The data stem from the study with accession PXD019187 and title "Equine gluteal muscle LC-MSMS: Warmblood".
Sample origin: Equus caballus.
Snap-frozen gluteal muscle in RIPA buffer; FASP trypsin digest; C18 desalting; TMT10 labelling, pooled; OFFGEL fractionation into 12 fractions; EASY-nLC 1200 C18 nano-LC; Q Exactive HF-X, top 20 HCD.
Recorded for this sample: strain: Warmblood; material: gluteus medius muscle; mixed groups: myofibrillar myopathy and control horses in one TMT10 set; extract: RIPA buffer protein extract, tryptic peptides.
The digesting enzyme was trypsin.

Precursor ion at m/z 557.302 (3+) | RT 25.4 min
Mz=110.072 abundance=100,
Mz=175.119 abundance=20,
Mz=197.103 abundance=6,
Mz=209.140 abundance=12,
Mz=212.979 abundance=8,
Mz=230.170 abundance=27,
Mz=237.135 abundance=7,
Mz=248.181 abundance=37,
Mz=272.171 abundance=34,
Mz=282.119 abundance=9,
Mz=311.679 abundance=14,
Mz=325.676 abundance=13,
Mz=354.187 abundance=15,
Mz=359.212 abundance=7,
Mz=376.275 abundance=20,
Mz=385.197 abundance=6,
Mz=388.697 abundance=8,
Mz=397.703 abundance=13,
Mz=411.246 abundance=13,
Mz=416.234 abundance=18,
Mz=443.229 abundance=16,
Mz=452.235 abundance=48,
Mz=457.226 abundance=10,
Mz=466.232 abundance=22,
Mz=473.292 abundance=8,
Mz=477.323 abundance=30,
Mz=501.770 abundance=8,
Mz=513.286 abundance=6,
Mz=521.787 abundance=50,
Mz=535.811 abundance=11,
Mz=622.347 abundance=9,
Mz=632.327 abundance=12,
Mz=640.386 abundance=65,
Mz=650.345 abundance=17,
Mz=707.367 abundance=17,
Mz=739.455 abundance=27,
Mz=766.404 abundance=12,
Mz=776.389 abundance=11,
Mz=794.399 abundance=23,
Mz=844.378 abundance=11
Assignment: (+229.16)-EGPHGSHVYTK(+229.16) (confidence 99%)
PTMs: a TMT 6/10/11-plex tag on the N-terminus and a TMT 6/10/11-plex tag on K11; Calculated mass: 1668.8989 Da; Bonds covered: 10 of 10; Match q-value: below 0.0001; From protein: Alpha-2-macroglobulin (A2M, F6RI47); Position in protein: 1140-1150
Matched peaks:
Mz=110.072 abundance=100 ann=imm H,
Mz=175.119 abundance=20 ann=?,
Mz=197.103 abundance=6 ann=?,
Mz=209.140 abundance=12 ann=internal HV-CO,
Mz=212.979 abundance=8 ann=?,
Mz=230.170 abundance=27 ann=cleaved tag,
Mz=237.135 abundance=7 ann=internal HV,
Mz=248.181 abundance=37 ann=?,
Mz=272.171 abundance=34 ann=?,
Mz=282.119 abundance=9 ann=internal HGS,
Mz=311.679 abundance=14 ann=?,
Mz=325.676 abundance=13 ann=b4++,
Mz=354.187 abundance=15 ann=b5++,
Mz=359.212 abundance=7 ann=b1+,
Mz=376.275 abundance=20 ann=y1+,
Mz=385.197 abundance=6 ann=?,
Mz=388.697 abundance=8 ann=b6-H2O++,
Mz=397.703 abundance=13 ann=b6++,
Mz=411.246 abundance=13 ann=?,
Mz=416.234 abundance=18 ann=b2+,
Mz=443.229 abundance=16 ann=?,
Mz=452.235 abundance=48 ann=?,
Mz=457.226 abundance=10 ann=b7-H2O++,
Mz=466.232 abundance=22 ann=b7++,
Mz=473.292 abundance=8 ann=?,
Mz=477.323 abundance=30 ann=y2+,
Mz=501.770 abundance=8 ann=?,
Mz=513.286 abundance=6 ann=b3+,
Mz=521.787 abundance=50 ann=?,
Mz=535.811 abundance=11 ann=?,
Mz=622.347 abundance=9 ann=a4+,
Mz=632.327 abundance=12 ann=?,
Mz=640.386 abundance=65 ann=y3+,
Mz=650.345 abundance=17 ann=b4+,
Mz=707.367 abundance=17 ann=b5+,
Mz=739.455 abundance=27 ann=y4+,
Mz=766.404 abundance=12 ann=a6+,
Mz=776.389 abundance=11 ann=b6-H2O+,
Mz=794.399 abundance=23 ann=b6+,
Mz=844.378 abundance=11 ann=?